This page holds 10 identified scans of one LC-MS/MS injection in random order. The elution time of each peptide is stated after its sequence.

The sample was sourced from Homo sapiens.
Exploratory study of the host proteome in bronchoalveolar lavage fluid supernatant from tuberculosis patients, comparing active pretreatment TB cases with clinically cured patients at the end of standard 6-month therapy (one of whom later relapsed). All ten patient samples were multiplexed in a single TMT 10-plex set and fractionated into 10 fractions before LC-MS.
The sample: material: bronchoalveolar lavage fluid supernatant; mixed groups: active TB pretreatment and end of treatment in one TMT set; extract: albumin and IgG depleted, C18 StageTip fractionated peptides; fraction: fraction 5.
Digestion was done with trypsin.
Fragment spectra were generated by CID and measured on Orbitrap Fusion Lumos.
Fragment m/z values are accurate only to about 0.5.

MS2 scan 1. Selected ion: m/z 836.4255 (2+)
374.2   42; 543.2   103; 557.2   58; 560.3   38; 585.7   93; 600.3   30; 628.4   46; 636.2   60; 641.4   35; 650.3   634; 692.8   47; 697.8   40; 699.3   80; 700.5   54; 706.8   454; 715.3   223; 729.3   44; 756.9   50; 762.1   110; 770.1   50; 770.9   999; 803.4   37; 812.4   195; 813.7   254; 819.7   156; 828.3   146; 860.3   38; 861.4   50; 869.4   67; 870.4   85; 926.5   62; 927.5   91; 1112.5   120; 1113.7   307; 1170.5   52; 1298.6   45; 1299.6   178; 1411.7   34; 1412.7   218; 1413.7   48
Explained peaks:
* 374.2 = y3
* 543.2 = y5-NH3
* 560.3 = y5
* 600.3 = a3
* 628.4 = b3
* 650.3 = b10++
* 699.3 = b4
* 706.8 = b11++
* 729.3 = y6-NH3
* 803.4 = y7
* 812.4 = b5
* 828.3 = p-NH3++
* 860.3 = y8
* 869.4 = b6
* 926.5 = b7
* 1112.5 = b8
* 1298.6 = b10
* 1411.7 = b11
Match: (tmt)-HFNALGGWGELQN (0.99)
RT: 79.2 min

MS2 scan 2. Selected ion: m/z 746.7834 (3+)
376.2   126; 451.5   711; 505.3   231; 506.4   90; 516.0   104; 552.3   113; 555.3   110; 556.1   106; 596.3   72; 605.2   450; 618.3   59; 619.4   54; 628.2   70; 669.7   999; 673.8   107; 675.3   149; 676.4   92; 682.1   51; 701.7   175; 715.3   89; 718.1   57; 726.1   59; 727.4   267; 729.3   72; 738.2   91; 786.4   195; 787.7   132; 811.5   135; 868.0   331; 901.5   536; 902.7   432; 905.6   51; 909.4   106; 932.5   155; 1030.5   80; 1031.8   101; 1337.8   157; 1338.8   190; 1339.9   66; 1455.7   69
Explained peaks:
* 376.2 = y1
* 451.5 = y6++
* 505.3 = y2
* 506.4 = y2 isotope
* 516.0 = y7++
* 555.3 = b8++
* 605.2 = b9++
* 618.3 = y3
* 669.7 = b10++
* 675.3 = y4
* 727.4 = y11++
* 786.4 = b5
* 868.0 = b14++
* 901.5 = y6
* 905.6 = y12++
* 1030.5 = y7
* 1337.8 = b10
Match: DTVIK(tmt)PLLVEPEGLEK(tmt) (0.99)
RT: 84.0 min

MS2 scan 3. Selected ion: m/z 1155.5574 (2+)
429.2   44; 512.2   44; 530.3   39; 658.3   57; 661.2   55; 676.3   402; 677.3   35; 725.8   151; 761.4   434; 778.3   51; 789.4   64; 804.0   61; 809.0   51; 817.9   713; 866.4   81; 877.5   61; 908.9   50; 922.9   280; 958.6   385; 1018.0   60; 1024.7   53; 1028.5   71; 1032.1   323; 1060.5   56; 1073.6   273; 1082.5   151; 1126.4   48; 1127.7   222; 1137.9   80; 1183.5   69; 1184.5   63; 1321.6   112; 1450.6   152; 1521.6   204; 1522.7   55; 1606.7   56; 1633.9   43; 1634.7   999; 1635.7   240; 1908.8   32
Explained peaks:
* 658.3 = y6-H2O
* 661.2 = b10++
* 676.3 = y6
* 677.3 = y6 isotope
* 725.8 = b11++
* 761.4 = b12++
* 778.3 = y14-H2O++
* 789.4 = y7
* 817.9 = b13++
* 866.4 = b14++
* 922.9 = b15++
* 958.6 = b16++
* 1028.5 = b7
* 1032.1 = b17++
* 1073.6 = b18-H2O++
* 1082.5 = b18++
* 1126.4 = y10
* 1127.7 = b8
* 1183.5 = y11
* 1184.5 = b9
* 1321.6 = b10
* 1450.6 = b11
* 1521.6 = b12
* 1522.7 = b12 isotope
* 1606.7 = a13
* 1634.7 = b13
* 1635.7 = b13 isotope
* 1908.8 = y17
Match: (tmt)-GDTFSC(cam)MVGHEALPLAFTQ (0.99)
RT: 99.0 min

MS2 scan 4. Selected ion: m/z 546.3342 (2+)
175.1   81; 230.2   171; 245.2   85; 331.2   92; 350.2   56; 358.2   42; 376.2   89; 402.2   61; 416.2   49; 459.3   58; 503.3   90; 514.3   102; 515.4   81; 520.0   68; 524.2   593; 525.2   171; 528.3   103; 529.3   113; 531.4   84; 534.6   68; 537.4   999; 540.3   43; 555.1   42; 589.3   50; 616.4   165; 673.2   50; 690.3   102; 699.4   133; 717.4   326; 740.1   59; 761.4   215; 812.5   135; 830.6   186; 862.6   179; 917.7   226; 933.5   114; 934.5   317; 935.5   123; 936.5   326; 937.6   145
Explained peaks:
* 175.1 = y1
* 245.2 = y2-NH3
* 331.2 = b1
* 358.2 = y3-NH3
* 402.2 = b2
* 459.3 = y4-NH3
* 503.3 = b3
* 537.4 = p-H2O++
* 589.3 = y5
* 616.4 = b4
* 690.3 = y6
* 699.4 = b5-H2O
* 717.4 = b5
* 761.4 = y7
* 812.5 = b6-H2O
* 830.6 = b6
Match: (tmt)-TATLTISR (0.99)
RT: 49.2 min

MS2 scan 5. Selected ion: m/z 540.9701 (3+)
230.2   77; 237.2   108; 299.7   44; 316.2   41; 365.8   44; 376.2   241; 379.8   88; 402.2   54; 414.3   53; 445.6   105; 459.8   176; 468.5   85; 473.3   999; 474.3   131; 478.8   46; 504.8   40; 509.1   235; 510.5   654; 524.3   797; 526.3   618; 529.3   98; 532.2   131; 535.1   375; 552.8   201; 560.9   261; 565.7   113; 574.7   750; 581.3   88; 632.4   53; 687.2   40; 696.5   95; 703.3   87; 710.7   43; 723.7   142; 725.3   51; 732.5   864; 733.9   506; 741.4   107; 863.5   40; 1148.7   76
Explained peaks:
* 237.2 = y2++ or b3++
* 365.8 = b5++
* 376.2 = y1
* 459.8 = b7++
* 473.3 = y2 or b3
* 524.3 = y7++ or b8++
* 535.1 = p-H2O+++
* 565.7 = b9-H2O++ or y8-H2O++
* 574.7 = b9++ or y8++
* 632.4 = y9++
* 703.3 = y4
Match: (tmt)-AGDTRSTETPK(tmt) (0.99)
RT: 41.2 min

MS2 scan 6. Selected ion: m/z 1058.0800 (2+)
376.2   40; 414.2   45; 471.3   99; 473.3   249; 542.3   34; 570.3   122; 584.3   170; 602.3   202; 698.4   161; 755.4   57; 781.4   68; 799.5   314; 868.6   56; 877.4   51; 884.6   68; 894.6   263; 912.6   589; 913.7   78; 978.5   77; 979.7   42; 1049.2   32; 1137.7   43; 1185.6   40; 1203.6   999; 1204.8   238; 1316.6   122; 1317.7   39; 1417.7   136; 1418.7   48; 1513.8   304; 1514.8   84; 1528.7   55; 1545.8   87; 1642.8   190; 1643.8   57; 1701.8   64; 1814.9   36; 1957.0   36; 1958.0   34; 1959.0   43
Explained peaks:
* 376.2 = y1
* 414.2 = b2
* 471.3 = b3
* 473.3 = y2
* 542.3 = a4
* 570.3 = b4
* 584.3 = y3-H2O
* 602.3 = y3
* 698.4 = b5
* 781.4 = b6-H2O
* 799.5 = b6
* 877.4 = y5
* 884.6 = a7
* 894.6 = b7-H2O
* 912.6 = b7
* 913.7 = b7 isotope
* 978.5 = y6
* 979.7 = y6 isotope
* 1049.2 = p-H2O++
* 1137.7 = b9
* 1185.6 = y8-H2O
* 1203.6 = y8
* 1204.8 = y8 isotope
* 1316.6 = y9
* 1317.7 = y9 isotope
* 1417.7 = y10
* 1418.7 = y10 isotope
* 1513.8 = b12
* 1514.8 = b12 isotope
* 1528.7 = y11-NH3
* 1545.8 = y11
* 1642.8 = b13
* 1643.8 = b13 isotope
* 1701.8 = y13
* 1814.9 = y14
Match: (tmt)-ALGVQTLPQTC(cam)DEPK(tmt) (0.99)
RT: 67.7 min

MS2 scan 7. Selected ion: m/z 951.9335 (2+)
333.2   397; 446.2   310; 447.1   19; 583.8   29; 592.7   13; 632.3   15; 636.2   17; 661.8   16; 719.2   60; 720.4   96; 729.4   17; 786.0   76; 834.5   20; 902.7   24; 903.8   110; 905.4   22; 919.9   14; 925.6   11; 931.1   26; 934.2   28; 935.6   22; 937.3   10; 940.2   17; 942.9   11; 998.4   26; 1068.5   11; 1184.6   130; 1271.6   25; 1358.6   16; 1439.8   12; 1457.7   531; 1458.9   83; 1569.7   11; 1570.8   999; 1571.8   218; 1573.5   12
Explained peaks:
* 333.2 = y3
* 446.2 = y4
* 447.1 = y4 isotope
* 632.3 = y6
* 719.2 = y7
* 905.4 = y9
* 998.4 = b6
* 1184.6 = b8
* 1271.6 = b9
* 1358.6 = b10
* 1457.7 = b11
* 1570.8 = b12
* 1571.8 = b12 isotope
Match: (tmt)-DLC(cam)GC(cam)YSVSSVLPGC(cam) (0.99)
RT: 93.7 min

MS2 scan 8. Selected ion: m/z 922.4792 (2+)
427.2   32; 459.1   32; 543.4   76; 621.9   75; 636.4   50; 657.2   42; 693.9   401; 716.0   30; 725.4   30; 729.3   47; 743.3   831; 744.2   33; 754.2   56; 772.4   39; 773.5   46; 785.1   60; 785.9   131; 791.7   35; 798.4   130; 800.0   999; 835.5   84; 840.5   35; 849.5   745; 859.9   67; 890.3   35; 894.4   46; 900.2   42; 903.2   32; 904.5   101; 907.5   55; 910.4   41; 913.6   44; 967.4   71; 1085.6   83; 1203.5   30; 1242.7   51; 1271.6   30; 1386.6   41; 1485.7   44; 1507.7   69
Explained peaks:
* 459.1 = b2
* 657.2 = b4
* 743.3 = b10++
* 800.0 = b11++
* 849.5 = b12++
* 894.4 = a6
* 904.5 = b6-H2O or y7-H2O
* 913.6 = p-H2O++
* 1085.6 = b7
* 1271.6 = b8
* 1386.6 = b9
* 1485.7 = b10
Match: (tmt)-NDVVQHYWDVLVQ (0.99)
RT: 98.3 min

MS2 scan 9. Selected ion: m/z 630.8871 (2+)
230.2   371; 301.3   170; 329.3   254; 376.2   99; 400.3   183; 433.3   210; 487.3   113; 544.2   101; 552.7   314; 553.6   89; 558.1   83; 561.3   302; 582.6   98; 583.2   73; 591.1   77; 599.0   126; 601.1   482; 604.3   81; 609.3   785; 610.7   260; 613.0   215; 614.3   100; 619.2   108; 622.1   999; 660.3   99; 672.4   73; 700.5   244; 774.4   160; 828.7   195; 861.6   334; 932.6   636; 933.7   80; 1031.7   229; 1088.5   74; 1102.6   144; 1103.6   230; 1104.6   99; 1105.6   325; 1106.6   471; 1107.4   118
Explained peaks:
* 301.3 = a1
* 329.3 = b1
* 376.2 = y1
* 400.3 = b2
* 433.3 = y2
* 487.3 = b3
* 561.3 = y3
* 583.2 = b4-H2O
* 622.1 = p-H2O++
* 660.3 = y4
* 672.4 = a5
* 700.5 = b5
* 774.4 = y5
* 828.7 = b6
* 861.6 = y6
* 932.6 = y7
* 933.7 = y7 isotope
Match: (tmt)-VASNVQGK(tmt) (0.99)
RT: 39.8 min

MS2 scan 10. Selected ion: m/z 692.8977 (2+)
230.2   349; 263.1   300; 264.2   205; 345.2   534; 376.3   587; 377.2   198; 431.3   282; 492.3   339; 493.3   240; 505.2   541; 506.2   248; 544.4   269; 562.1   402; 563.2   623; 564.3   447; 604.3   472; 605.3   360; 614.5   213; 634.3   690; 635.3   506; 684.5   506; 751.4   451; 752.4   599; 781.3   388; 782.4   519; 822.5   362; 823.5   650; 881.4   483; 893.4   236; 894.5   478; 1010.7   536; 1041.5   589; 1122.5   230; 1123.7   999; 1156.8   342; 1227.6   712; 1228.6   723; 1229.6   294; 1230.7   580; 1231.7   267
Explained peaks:
* 345.2 = b1
* 376.3 = y1
* 377.2 = y1 isotope
* 492.3 = b2
* 505.2 = y2
* 506.2 = y2 isotope
* 563.2 = b3
* 604.3 = y3
* 634.3 = b4
* 751.4 = y4
* 781.3 = b5
* 822.5 = y5
* 893.4 = y6
Match: (tmt)-DFAAFVEK(tmt) (0.99)
RT: 80.6 min